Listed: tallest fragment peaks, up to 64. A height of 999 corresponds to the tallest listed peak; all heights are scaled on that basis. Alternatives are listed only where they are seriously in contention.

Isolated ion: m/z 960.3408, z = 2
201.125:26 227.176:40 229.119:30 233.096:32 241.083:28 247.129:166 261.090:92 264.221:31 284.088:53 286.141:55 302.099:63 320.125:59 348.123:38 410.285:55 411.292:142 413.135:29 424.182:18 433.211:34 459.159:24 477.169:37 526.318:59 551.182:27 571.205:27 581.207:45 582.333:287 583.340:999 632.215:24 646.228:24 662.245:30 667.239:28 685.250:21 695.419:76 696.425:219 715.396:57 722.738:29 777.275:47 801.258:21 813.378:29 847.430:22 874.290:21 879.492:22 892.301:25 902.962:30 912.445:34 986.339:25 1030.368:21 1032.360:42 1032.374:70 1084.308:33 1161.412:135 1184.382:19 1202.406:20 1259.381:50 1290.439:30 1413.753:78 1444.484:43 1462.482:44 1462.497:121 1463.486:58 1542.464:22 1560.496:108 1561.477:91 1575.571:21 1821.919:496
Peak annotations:
247.129: y2
261.090: b2
348.123: b3
477.169: b4
662.245: b7
777.275: b8
892.301: b9
1259.381: b12
229.119: y2-H2O
459.159: b4-H2O
874.290: b9-H2O
1032.360: b11-H3PO4
1161.412: b12-H3PO4
1290.439: b13-H3PO4
1462.497: b15-H3PO4
1542.464: b15-H2O
1575.571: b16-H3PO4
233.096: a2
320.125: a3
286.141: GDL internal
302.099: ADD internal
1463.486: b15-H3PO4 isotope
Plausible peptides:
* MESEGGADDS(+79.97)AEEGDLLD [0.99]
PTMs: phosphorylation on S10 | Monoisotopic mass: 1918.6663 Da | Precursor error: +0.4 ppm | Explained intensity: 25% | Protein match: Heterogeneous nuclear ribonucleoproteins C1/C2 (HNRNPC, P07910) | Protein's organism: Homo sapiens | Neutral mass: 1918.667 Da | Specificity: one end was not made by the enzyme | Order taken from the database: M1-E2, G5-A7, S10-E12, E13-L16, L17-D18

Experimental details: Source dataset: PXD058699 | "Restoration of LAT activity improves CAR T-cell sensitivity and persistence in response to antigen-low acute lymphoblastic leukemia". The sample was prepared from Homo sapiens. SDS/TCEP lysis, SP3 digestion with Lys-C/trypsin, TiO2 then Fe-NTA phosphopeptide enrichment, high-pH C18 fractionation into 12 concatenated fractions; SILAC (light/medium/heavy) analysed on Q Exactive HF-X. Peptides were generated by digestion with trypsin. Recorded on Q Exactive HF-X. Fragments with a clear isotope pattern were recalculated as singly charged ions.